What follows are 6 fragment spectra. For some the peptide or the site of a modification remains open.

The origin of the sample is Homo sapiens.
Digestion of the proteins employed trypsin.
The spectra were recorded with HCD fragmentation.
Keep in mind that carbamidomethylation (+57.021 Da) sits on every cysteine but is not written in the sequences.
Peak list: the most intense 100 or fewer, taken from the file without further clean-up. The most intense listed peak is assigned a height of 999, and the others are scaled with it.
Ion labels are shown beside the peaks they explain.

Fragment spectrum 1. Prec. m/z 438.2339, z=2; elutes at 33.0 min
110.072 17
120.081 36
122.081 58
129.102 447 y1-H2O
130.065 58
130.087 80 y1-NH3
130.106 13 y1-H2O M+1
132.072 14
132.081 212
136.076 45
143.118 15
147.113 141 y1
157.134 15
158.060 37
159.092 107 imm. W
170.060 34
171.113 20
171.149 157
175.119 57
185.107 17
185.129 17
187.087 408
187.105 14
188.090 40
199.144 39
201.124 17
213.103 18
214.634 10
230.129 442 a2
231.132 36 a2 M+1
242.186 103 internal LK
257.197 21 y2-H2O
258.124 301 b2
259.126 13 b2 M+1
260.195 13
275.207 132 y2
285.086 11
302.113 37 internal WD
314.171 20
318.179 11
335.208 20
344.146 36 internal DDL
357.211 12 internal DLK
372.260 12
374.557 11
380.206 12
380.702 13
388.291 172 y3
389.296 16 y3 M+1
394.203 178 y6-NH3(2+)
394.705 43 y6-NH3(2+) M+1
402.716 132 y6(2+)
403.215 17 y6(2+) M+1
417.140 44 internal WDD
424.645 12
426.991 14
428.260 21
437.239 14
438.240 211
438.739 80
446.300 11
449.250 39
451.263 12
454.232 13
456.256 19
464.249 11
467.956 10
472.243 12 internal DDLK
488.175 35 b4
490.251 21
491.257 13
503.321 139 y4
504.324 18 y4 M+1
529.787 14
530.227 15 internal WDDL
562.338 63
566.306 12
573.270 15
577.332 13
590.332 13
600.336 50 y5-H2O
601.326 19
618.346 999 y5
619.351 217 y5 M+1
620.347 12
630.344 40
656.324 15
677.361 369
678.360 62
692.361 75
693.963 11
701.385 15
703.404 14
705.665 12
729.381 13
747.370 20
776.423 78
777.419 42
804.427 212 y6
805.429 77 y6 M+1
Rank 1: AWDDLKK
ID confidence: weak
Lower-ranked matches: AWN[Deamidated]DIKK [very weak]
Neutral mass: 874.453 Da

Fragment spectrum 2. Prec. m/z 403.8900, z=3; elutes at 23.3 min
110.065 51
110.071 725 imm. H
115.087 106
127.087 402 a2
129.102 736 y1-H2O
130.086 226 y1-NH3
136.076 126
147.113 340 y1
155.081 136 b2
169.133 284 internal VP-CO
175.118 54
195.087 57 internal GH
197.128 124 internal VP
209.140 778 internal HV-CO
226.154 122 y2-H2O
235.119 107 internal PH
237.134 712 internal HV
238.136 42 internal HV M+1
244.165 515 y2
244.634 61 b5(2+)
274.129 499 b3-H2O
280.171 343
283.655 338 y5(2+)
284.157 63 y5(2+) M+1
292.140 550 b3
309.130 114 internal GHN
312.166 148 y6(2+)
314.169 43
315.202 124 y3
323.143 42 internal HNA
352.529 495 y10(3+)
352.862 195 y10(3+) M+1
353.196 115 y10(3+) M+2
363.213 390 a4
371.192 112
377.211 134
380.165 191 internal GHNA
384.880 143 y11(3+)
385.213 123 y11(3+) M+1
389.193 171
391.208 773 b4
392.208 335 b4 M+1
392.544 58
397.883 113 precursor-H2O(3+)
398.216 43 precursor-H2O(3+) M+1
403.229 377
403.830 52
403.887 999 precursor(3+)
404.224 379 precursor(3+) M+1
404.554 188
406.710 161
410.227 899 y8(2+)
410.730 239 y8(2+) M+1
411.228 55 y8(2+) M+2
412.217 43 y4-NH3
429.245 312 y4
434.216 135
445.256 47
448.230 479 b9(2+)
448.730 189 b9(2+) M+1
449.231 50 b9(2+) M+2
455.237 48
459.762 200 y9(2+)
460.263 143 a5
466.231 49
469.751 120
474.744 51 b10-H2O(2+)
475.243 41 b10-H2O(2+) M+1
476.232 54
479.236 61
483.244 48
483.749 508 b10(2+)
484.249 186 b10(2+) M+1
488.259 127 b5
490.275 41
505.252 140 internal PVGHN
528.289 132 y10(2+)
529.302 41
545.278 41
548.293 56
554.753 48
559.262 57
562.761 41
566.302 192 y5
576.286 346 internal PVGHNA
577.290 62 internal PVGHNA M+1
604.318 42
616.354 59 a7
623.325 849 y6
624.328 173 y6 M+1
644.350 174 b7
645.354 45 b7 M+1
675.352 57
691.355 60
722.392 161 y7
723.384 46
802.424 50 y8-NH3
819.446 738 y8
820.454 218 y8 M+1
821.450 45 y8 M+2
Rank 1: GPHVPVGHNAPK
ID confidence: very strong
Source protein: Protein C1orf43 (C1orf43, Q9BWL3)
Organism: Homo sapiens
Neutral mass: 1208.648 Da
Order not fixed by the main ion series: none

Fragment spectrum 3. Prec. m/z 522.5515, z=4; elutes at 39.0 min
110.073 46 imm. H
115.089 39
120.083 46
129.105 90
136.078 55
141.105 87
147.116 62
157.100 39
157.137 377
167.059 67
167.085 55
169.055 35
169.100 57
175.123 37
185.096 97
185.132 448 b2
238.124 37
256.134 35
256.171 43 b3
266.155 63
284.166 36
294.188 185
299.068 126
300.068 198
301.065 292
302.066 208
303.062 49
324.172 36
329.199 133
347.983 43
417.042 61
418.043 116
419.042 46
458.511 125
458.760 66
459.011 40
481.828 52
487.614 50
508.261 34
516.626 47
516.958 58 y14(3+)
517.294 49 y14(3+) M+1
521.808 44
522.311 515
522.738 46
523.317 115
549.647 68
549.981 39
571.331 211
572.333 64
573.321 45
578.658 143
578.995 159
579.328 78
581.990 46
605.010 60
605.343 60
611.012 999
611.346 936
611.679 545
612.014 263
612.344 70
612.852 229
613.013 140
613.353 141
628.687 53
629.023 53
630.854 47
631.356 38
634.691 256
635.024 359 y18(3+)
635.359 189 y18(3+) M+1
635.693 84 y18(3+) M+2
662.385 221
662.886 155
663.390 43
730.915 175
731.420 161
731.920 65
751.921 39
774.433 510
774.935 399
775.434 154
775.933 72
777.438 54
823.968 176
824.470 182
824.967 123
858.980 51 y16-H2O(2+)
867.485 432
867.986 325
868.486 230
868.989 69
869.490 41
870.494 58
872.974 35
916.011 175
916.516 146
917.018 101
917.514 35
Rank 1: LAAPSVSHVSPRKN[Deamidated]PSVVIK
ID confidence: weak
Lower-ranked matches: LAAPSVSHVSPRKNPSVVIK with an M+1 precursor [very weak]
Neutral mass: 2086.177 Da

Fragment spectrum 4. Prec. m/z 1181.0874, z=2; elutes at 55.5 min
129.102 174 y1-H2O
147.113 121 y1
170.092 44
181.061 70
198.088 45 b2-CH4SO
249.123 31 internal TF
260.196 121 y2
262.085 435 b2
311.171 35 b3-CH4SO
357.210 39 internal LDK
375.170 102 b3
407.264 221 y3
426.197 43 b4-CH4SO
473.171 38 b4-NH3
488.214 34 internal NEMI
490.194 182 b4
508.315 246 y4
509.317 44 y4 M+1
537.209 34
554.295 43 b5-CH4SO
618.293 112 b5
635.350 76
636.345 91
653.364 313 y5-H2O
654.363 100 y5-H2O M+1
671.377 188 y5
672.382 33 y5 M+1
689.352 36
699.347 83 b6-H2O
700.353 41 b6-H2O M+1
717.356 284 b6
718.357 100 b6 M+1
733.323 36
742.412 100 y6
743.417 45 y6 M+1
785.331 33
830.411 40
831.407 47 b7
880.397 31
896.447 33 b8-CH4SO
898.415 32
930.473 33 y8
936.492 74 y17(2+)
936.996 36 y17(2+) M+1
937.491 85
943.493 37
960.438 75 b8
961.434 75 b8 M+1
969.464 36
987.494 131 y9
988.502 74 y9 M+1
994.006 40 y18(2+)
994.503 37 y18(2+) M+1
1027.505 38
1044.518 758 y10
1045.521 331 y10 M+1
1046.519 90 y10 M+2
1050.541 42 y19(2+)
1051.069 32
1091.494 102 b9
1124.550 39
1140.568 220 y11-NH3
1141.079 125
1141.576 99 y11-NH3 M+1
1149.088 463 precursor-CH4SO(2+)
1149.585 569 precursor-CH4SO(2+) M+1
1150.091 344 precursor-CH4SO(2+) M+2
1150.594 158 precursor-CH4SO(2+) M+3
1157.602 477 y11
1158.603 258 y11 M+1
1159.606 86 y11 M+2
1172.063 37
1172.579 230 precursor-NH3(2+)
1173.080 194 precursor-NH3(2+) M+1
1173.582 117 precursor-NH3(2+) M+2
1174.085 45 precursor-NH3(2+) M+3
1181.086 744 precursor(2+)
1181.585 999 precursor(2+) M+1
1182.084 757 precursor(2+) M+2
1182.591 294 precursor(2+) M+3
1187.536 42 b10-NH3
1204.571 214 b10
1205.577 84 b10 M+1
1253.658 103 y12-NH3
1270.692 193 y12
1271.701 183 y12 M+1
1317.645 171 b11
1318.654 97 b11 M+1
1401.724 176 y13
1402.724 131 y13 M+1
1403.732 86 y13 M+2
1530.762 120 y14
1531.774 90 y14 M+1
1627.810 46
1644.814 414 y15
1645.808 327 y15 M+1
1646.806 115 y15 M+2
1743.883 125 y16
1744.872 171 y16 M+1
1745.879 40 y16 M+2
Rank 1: NM[Oxidation]LDKVNEMIIGGGMAYTFLK
ID confidence: very strong
Source protein: Phosphoglycerate kinase 2 (PGK2, P07205)
Organism: Homo sapiens
Neutral mass: 2360.160 Da
Order not fixed by the main ion series: N1-M2, G14-M15

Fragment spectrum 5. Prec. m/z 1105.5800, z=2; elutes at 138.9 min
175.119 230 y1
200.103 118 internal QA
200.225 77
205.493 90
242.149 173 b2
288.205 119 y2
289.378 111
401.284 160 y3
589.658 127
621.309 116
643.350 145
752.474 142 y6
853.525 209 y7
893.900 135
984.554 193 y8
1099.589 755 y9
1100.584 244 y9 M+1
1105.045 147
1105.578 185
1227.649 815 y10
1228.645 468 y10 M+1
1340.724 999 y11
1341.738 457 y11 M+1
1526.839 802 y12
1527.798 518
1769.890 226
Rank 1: LQAQNQWLQDMTTHLILR with an M+1 precursor
ID confidence: weak
Lower-ranked matches: LQAQN[Deamidated]QWLQDMTTHLILR [very weak]; LQAQNQ[Deamidated]WLQDMTTHLILR [very weak]
Source protein: Interleukin-6 (IL6, P05231)
Organism: Homo sapiens
Neutral mass: 2209.145 Da (M+1 peak)

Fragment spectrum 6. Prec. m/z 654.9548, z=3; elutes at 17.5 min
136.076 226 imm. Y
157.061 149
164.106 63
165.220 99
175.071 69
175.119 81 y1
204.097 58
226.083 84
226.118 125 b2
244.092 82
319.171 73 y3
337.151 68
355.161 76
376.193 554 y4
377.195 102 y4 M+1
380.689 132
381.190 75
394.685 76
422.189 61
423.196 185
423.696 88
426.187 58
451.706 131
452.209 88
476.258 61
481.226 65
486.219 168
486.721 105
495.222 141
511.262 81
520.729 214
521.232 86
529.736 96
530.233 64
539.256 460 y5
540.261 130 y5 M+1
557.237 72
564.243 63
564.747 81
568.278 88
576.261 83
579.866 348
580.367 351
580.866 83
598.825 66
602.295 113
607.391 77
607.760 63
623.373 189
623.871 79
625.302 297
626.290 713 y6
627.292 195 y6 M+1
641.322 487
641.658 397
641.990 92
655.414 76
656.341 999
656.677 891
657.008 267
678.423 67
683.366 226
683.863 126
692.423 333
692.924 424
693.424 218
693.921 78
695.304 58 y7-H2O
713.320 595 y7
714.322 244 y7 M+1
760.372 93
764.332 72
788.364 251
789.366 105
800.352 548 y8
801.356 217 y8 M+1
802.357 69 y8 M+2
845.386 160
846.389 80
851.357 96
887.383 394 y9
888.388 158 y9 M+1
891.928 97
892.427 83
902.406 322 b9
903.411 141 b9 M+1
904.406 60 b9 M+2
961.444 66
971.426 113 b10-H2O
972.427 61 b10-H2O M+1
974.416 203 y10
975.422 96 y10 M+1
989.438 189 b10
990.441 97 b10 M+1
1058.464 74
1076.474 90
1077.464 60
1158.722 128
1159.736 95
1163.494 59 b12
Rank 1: PQN[Deamidated]QGGYGVSSSSSSYGSGR
ID confidence: weak
Lower-ranked matches: PQNQ[Deamidated]GGYGVSSSSSSYGSGR [weak]
Source protein: Heterogeneous nuclear ribonucleoprotein A1-like 2 (HNRNPA1L2, Q32P51)
Organism: Homo sapiens
Neutral mass: 1961.843 Da